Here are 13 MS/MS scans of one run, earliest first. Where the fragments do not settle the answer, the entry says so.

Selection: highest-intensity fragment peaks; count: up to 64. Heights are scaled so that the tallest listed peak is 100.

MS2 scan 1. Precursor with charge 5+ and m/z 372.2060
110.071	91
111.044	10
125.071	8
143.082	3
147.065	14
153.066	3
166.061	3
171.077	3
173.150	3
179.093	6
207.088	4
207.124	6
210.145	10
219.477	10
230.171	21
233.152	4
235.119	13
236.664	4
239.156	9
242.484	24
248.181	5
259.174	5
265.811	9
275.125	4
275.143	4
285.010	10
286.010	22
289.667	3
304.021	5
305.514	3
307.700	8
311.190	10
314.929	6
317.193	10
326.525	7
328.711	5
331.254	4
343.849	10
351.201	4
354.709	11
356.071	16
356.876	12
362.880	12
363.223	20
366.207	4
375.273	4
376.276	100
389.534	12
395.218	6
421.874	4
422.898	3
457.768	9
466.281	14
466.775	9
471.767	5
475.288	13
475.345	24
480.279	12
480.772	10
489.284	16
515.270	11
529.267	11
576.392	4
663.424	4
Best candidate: [TMT6plex]-RNRS[Phospho]PHHSTVK[TMT6plex]
How sure: secure
Other possibilities: none
Mods: a TMT 6/10/11-plex tag on the N-terminus, phosphorylation on S4 and a TMT 6/10/11-plex tag on K11 | Order taken from the database: R1-R3, P5-H6
Peak annotations: 376.28 [y1]; 475.35 [y2]; 576.39 [y3]; 663.42 [y4]; 328.71 [b3^2]; 219.48 [b3^3]; 275.14 [b4^3]; 529.27 [b6^2]; 363.22 [b4-H3PO4^2]; 480.28 [b6-H3PO4^2]; 110.07 [imm H]; 230.17 [whole tag]

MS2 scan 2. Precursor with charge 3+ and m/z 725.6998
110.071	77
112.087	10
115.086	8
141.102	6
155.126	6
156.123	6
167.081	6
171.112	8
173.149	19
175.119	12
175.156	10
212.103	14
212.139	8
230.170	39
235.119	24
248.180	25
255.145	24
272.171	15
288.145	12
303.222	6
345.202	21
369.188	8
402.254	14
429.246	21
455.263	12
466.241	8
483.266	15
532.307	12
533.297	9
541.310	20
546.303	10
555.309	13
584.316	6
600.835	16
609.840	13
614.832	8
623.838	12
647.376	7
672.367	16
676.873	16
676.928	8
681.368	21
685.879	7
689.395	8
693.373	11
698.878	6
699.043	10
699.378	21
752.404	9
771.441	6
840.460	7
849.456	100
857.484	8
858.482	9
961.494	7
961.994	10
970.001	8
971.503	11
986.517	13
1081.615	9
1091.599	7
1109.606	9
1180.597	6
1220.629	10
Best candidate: [TMT6plex]-TAMRVS[Phospho]PHHPAPTPNPR
How sure: secure
Other possibilities: none
Mods: a TMT 6/10/11-plex tag on the N-terminus and phosphorylation on S6 | Order taken from the database: T1-A2, V5-S6, P7-H8, P14-N15
Peak annotations: 175.12 [y1]; 272.17 [y2]; 483.27 [y4]; 584.32 [y5]; 681.37 [y6]; 752.40 [y7]; 849.46 [y8]; 986.52 [y9]; 1220.63 [y11]; 402.25 [b2]; 533.30 [b3]; 689.40 [b4]; 345.20 [b4^2]; 255.15 [y2-NH3]; 369.19 [y3-NH3]; 466.24 [y4-NH3]; 672.37 [b4-NH3]; 771.44 [b5-NH3]; 857.48 [b6-H3PO4]; 429.25 [b6-H3PO4^2]; 1091.60 [b8-H3PO4]; 546.30 [b8-H3PO4^2]; 614.83 [b9-H3PO4^2]; 698.88 [b11-H3PO4^2]; 303.22 [a1]; 212.10 [int. PN]; 235.12 [int. PH]; 110.07 [imm H]; 112.09 [imm R-NH3]; 230.17 [whole tag]; 858.48 [b6-H3PO4 isotope]

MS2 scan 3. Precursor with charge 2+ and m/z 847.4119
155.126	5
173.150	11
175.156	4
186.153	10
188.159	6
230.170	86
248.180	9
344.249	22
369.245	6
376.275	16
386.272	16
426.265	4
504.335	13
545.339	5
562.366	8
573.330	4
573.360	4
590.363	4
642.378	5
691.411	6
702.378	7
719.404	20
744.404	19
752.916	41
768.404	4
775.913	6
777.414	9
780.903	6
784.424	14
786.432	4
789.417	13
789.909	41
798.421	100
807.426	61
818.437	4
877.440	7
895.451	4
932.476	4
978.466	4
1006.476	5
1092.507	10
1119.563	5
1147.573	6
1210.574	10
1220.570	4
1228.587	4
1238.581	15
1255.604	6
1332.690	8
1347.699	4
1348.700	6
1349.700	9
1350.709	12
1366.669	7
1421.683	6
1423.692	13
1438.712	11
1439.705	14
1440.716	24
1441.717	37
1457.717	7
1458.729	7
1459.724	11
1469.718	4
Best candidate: [TMT6plex]-RGFEGSC[Carbamidomethyl]S[Phospho]QK[TMT6plex]
How sure: probable
Other possibilities: [TMT6plex]-RGFEGS[Phospho]C[Carbamidomethyl]SQK[TMT6plex] - outside chance
These differ only in where the modification sits.
Mods: a TMT 6/10/11-plex tag on the N-terminus, carbamidomethylation on C7, phosphorylation on S8 and a TMT 6/10/11-plex tag on K10 | Order taken from the database: G2-F3, G5-S8
Peak annotations (best match): 376.28 [y1]; 504.34 [y2]; 386.27 [b1]; 590.36 [b3]; 719.40 [b4]; 573.36 [y3-H3PO4]; 877.44 [y6-H3PO4]; 1210.57 [y9-H3PO4]; 426.27 [b2-NH3]; 573.33 [b3-NH3]; 702.38 [b4-NH3]; 1092.51 [b8-H3PO4]; 1220.57 [b9-H3PO4]; 562.37 [a3]; 691.41 [a4]; 798.42 [prec-H3PO4^2]; 230.17 [whole tag]

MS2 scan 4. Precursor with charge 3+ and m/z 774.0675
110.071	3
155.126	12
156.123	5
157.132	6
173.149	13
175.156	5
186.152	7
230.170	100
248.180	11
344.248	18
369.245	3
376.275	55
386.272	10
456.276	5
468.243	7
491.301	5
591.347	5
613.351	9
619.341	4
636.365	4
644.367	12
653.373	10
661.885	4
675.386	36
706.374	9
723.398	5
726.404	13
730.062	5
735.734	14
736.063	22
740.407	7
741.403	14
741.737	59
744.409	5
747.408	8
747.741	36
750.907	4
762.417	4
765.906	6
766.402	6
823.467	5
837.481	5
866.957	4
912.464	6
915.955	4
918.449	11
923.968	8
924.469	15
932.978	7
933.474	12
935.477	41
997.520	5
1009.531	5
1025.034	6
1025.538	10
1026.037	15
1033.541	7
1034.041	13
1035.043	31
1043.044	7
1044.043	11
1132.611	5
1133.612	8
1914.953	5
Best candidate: [TMT6plex]-RSYSPDGK[TMT6plex]ES[Phospho]PSDK[TMT6plex]
How sure: secure
Other possibilities: none
Mods: a TMT 6/10/11-plex tag on the N-terminus, a TMT 6/10/11-plex tag on K8, phosphorylation on S10 and a TMT 6/10/11-plex tag on K14 | Order taken from the database: S2-Y3, P5-D6, G7-S10, P11-S12
Peak annotations: 376.28 [y1]; 491.30 [y2]; 675.39 [y4]; 386.27 [b1]; 636.37 [b3]; 723.40 [b4]; 935.48 [b6]; 468.24 [b6^2]; 744.41 [y5-H3PO4]; 644.37 [y8-H3PO4^2]; 456.28 [b2-NH3]; 619.34 [b3-NH3]; 706.37 [b4-NH3]; 918.45 [b6-NH3]; 923.97 [b13-H3PO4^2]; 741.40 [prec-H3PO4^3]; 230.17 [whole tag]; 924.47 [b13-H3PO4^2 isotope]

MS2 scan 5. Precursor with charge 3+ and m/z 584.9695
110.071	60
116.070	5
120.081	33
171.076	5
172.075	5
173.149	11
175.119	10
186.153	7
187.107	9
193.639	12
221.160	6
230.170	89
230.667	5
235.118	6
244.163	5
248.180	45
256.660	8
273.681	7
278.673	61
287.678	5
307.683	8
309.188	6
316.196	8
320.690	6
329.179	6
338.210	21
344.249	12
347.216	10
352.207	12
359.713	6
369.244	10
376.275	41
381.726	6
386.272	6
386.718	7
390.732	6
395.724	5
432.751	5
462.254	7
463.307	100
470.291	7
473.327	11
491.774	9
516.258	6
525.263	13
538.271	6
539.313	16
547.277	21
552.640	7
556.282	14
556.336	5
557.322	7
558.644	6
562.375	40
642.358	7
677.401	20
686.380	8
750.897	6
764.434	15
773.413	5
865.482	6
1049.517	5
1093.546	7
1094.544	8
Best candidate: [TMT6plex]-RTS[Phospho]FSTSDVSK[TMT6plex]
How sure: probable
Other possibilities: none
Mods: a TMT 6/10/11-plex tag on the N-terminus, phosphorylation on S3 and a TMT 6/10/11-plex tag on K11 | Order taken from the database: S3-S5
Peak annotations: 376.28 [y1]; 463.31 [y2]; 562.38 [y3]; 677.40 [y4]; 764.43 [y5]; 865.48 [y6]; 386.27 [b1]; 193.64 [b1^2]; 244.16 [b2^2]; 470.29 [b2-NH3]; 556.34 [b3-H3PO4]; 278.67 [b3-H3PO4^2]; 352.21 [b4-H3PO4^2]; 395.72 [b5-H3PO4^2]; 1093.55 [b8-H3PO4]; 547.28 [b8-H3PO4^2]; 187.11 [int. VS]; 120.08 [imm F]; 230.17 [whole tag]; 1094.54 [b8-H3PO4 isotope]

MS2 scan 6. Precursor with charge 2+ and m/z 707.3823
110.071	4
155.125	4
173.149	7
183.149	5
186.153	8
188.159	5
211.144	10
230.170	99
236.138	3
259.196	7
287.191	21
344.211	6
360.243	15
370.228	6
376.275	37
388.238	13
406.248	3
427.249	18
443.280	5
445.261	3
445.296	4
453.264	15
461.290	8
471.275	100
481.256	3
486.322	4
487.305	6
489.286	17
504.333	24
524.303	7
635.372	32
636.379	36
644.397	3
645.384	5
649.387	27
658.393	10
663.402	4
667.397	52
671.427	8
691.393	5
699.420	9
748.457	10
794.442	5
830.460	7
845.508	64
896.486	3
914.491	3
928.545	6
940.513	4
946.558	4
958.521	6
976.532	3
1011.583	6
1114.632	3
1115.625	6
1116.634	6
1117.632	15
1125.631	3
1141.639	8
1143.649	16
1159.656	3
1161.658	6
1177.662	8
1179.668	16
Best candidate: [TMT6plex]-GTT[Phospho]PLMQK[TMT6plex]
How sure: secure
Other possibilities: none
Mods: a TMT 6/10/11-plex tag on the N-terminus, phosphorylation on T3 and a TMT 6/10/11-plex tag on K8 | Order taken from the database: none
Peak annotations: 376.28 [y1]; 504.33 [y2]; 635.37 [y3]; 748.46 [y4]; 845.51 [y5]; 287.19 [b1]; 388.24 [b2]; 486.32 [y2-H2O]; 487.31 [y2-NH3]; 928.55 [y6-H3PO4]; 370.23 [b2-H2O]; 471.28 [b3-H3PO4]; 940.51 [b7-H3PO4]; 259.20 [a1]; 360.24 [a2]; 658.39 [prec-H3PO4^2]; 183.15 [int. PL-CO]; 211.14 [int. PL]; 230.17 [whole tag]

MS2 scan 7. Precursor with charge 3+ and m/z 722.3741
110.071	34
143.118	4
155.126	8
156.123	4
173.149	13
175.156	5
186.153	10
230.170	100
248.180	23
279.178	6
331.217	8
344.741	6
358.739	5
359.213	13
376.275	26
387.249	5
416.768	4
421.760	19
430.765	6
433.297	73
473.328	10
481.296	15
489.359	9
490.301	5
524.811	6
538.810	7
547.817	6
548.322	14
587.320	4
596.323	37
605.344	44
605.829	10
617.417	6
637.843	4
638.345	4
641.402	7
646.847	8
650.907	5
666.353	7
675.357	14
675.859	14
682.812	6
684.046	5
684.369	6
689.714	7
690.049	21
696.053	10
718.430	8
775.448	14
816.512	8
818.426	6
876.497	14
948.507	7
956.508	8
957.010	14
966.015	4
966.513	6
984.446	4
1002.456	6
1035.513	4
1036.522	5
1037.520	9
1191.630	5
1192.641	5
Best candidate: [TMT6plex]-EK[TMT6plex]GS[Phospho]FSDTGLGDGK[TMT6plex]
How sure: favoured
Other possibilities: [TMT6plex]-EK[TMT6plex]GSFS[Phospho]DTGLGDGK[TMT6plex] - outside chance
These differ only in where the modification sits.
Peak annotations (best match): 376.28 [y1]; 433.30 [y2]; 548.32 [y3]; 605.34 [y4]; 718.43 [y5]; 775.45 [y6]; 876.50 [y7]; 359.21 [b1]; 358.74 [b2^2]; 387.25 [b3^2]; 421.76 [b4-H3PO4^2]; 538.81 [b6-H3PO4^2]; 1191.63 [b7-H3PO4]; 596.32 [b7-H3PO4^2]; 646.85 [b8-H3PO4^2]; 675.36 [b9-H3PO4^2]; 331.22 [a1]; 689.71 [prec-H3PO4^3]; 230.17 [whole tag]; 675.86 [b9-H3PO4^2 isotope]; 1192.64 [b7-H3PO4 isotope]

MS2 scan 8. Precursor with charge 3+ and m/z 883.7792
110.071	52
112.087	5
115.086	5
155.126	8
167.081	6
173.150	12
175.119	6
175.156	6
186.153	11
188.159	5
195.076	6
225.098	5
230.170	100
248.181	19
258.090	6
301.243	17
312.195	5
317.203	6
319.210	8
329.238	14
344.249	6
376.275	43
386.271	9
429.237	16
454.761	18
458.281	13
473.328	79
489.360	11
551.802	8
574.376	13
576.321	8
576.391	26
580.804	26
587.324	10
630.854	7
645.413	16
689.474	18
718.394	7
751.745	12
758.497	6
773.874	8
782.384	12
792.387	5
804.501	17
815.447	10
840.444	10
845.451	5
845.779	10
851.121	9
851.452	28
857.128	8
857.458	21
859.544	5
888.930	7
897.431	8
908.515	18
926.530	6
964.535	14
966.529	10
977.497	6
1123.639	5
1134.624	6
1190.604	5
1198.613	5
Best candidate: [TMT6plex]-VEEGGRHPS[Phospho]PC[Carbamidomethyl]QFTIATPK[TMT6plex]
How sure: secure
Other possibilities: none
Mods: a TMT 6/10/11-plex tag on the N-terminus, phosphorylation on S9, carbamidomethylation on C11 and a TMT 6/10/11-plex tag on K19 | Order taken from the database: G4-R6, H7-F13
Peak annotations: 376.28 [y1]; 473.33 [y2]; 574.38 [y3]; 645.41 [y4]; 758.50 [y5]; 859.54 [y6]; 329.24 [b1]; 458.28 [b2]; 587.32 [b3]; 429.24 [b6^2]; 840.44 [b6-NH3]; 977.50 [b7-NH3]; 580.80 [b9-H3PO4^2]; 897.43 [b14-H3PO4^2]; 301.24 [a1]; 851.12 [prec-H3PO4^3]; 258.09 [int. PC[Carbamidomethyl]]; 110.07 [imm H]; 112.09 [imm R-NH3]; 230.17 [whole tag]

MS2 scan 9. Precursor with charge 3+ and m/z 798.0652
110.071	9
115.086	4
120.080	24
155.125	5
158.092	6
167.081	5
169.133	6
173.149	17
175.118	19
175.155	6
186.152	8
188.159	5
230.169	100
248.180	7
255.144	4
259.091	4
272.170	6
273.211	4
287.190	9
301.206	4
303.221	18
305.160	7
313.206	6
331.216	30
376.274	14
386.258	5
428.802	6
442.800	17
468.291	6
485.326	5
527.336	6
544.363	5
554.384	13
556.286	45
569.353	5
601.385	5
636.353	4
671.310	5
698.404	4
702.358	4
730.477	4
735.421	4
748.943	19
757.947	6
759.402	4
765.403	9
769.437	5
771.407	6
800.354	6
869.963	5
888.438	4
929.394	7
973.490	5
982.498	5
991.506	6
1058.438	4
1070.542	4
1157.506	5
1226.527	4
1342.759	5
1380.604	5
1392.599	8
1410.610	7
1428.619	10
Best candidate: [TMT6plex]-TPVK[TMT6plex]PSS[Phospho]VEEEDSFFR
How sure: favoured
Other possibilities: [TMT6plex]-TPVK[TMT6plex]PS[Phospho]SVEEEDSFFR - outside chance
These differ only in where the modification sits.
Peak annotations (best match): 175.12 [y1]; 556.29 [y4]; 671.31 [y5]; 800.35 [y6]; 929.39 [y7]; 1058.44 [y8]; 1157.51 [y9]; 331.22 [b1]; 527.34 [b3]; 442.80 [b4^2]; 158.09 [y1-NH3]; 305.16 [y2-NH3]; 1226.53 [y10-H3PO4]; 1410.61 [y12-H3PO4]; 982.50 [y15-H3PO4^2]; 569.35 [b7-H3PO4^2]; 869.96 [b12-H3PO4^2]; 303.22 [a1]; 765.40 [prec-H3PO4^3]; 554.38 [int. PVK[TMT6plex]]; 120.08 [imm F]; 230.17 [whole tag]

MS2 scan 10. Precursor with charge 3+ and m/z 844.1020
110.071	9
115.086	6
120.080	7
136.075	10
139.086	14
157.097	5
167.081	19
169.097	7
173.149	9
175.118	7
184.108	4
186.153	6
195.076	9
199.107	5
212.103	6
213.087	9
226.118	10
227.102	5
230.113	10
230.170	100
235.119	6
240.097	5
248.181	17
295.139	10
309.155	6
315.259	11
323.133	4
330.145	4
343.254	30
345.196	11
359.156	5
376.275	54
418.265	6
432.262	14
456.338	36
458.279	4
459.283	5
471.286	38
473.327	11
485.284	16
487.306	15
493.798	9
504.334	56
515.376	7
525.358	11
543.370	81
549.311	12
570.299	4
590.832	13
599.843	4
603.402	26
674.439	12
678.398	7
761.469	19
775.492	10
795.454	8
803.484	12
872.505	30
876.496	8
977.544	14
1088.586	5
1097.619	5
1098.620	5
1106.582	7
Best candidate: [TMT6plex]-LLSPYS[Phospho]PQTQETDSAVQK[TMT6plex]
How sure: secure
Other possibilities: none
Mods: a TMT 6/10/11-plex tag on the N-terminus, phosphorylation on S6 and a TMT 6/10/11-plex tag on K18 | Order taken from the database: P4-Y5, S6-Q10
Peak annotations: 376.28 [y1]; 504.33 [y2]; 603.40 [y3]; 674.44 [y4]; 761.47 [y5]; 876.50 [y6]; 977.54 [y7]; 1106.58 [y8]; 343.25 [b1]; 456.34 [b2]; 543.37 [b3]; 803.48 [b5]; 487.31 [y2-NH3]; 1088.59 [y8-H2O]; 525.36 [b3-H2O]; 872.51 [b6-H3PO4]; 1097.62 [b8-H3PO4]; 315.26 [a1]; 515.38 [a3]; 775.49 [a5]; 212.10 [int. QT-H2O]; 226.12 [int. PQ]; 230.11 [int. QT]; 359.16 [int. TQE]; 136.08 [imm Y]; 230.17 [whole tag]; 1098.62 [b8-H3PO4 isotope]

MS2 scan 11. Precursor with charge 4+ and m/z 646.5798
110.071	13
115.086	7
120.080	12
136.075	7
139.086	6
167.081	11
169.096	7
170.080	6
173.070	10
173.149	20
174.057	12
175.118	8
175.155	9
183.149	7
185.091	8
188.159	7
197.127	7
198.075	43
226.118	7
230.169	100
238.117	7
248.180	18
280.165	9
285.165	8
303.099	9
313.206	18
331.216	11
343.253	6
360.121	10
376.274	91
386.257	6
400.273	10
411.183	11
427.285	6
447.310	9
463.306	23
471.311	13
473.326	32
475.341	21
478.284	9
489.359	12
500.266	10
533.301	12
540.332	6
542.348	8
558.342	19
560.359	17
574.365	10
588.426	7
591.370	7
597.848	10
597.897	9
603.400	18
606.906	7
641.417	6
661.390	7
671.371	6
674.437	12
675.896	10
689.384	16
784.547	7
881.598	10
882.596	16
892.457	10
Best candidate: [TMT6plex]-VAASMPLS[Phospho]PGGQM[Oxidation]EEVAGAVK[TMT6plex]
How sure: probable
Other possibilities: none
Mods: a TMT 6/10/11-plex tag on the N-terminus, phosphorylation on S8, oxidation on M13 and a TMT 6/10/11-plex tag on K21 | Order taken from the database: V1-A2, P6-V16, G18-A19
Peak annotations: 376.27 [y1]; 475.34 [y2]; 603.40 [y4]; 674.44 [y5]; 400.27 [b2]; 471.31 [b3]; 558.34 [b4]; 689.38 [b5]; 540.33 [b4-H2O]; 671.37 [b5-H2O]; 661.39 [a5]; 230.17 [whole tag]

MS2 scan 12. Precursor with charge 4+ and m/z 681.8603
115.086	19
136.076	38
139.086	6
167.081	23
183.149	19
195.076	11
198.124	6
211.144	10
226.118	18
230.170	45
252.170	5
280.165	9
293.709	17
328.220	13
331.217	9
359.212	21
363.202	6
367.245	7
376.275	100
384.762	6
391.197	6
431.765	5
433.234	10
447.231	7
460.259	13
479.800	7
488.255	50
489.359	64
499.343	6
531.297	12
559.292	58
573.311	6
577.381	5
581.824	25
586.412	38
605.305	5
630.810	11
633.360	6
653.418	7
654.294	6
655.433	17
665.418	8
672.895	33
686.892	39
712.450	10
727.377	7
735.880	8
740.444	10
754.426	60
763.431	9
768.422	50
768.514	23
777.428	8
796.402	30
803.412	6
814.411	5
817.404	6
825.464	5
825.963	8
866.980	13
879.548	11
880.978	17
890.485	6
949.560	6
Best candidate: [TMT6plex]-EEAPAS[Phospho]PLRPLYPQIS[Phospho]PLK[TMT6plex]
How sure: secure
Other possibilities: none
Mods: a TMT 6/10/11-plex tag on the N-terminus, phosphorylation on S6, phosphorylation on S16 and a TMT 6/10/11-plex tag on K19 | Order taken from the database: P4-A5, S6-R9, P10-L11, P13-S16
Peak annotations: 376.28 [y1]; 489.36 [y2]; 586.41 [y3]; 293.71 [y3^2]; 359.21 [b1]; 488.26 [b2]; 559.29 [b3]; 727.38 [b5]; 630.81 [b9^2]; 735.88 [b11^2]; 817.40 [b12^2]; 655.43 [y4-H3PO4]; 328.22 [y4-H3PO4^2]; 768.51 [y5-H3PO4]; 384.76 [y5-H3PO4^2]; 796.40 [b6-H3PO4]; 581.82 [b9-H3PO4^2]; 686.89 [b11-H3PO4^2]; 768.42 [b12-H3PO4^2]; 880.98 [b14-H3PO4^2]; 331.22 [a1]; 460.26 [a2]; 531.30 [a3]; 183.15 [int. PL-CO]; 198.12 [int. PQ-CO]; 211.14 [int. PL]; 226.12 [int. PQ]; 367.25 [int. PLR]; 577.38 [int. PLRPL]; 740.44 [int. PLRPLY]; 136.08 [imm Y]; 230.17 [whole tag]

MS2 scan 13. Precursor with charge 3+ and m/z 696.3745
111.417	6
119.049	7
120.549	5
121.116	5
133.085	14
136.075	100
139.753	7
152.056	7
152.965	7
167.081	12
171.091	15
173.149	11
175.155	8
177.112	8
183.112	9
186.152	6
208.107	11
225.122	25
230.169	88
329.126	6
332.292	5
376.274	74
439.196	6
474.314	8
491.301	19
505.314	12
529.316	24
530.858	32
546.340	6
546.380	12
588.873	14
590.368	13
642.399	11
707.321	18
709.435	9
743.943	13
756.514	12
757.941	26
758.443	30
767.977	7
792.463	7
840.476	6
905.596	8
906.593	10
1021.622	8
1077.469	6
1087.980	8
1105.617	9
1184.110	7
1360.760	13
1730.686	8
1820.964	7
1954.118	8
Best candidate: [Acetyl]-SLYPS[Phospho]LEDLK[TMT6plex]VDK[TMT6plex]
How sure: secure
Other possibilities: none
Mods: acetylation on the N-terminus, phosphorylation on S5, a TMT 6/10/11-plex tag on K10 and a TMT 6/10/11-plex tag on K13 | Order taken from the database: S1-S5, L6-D8
Peak annotations: 376.27 [y1]; 491.30 [y2]; 590.37 [y3]; 474.31 [y4^2]; 530.86 [y5^2]; 709.44 [y8^2]; 743.94 [y9-H3PO4^2]; 225.12 [b2-H2O]; 136.08 [imm Y]; 230.17 [whole tag]

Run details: The sample was taken from Homo sapiens. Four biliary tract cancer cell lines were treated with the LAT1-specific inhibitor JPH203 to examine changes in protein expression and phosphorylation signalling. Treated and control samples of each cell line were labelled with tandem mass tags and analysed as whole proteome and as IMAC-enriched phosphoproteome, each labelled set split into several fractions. Recorded for this sample: strain: HuCCT1; material: biliary tract cancer cells; extract: IMAC phosphopeptide enrichment. The protein sample was treated with trypsin for digestion. Data acquired on Q Exactive.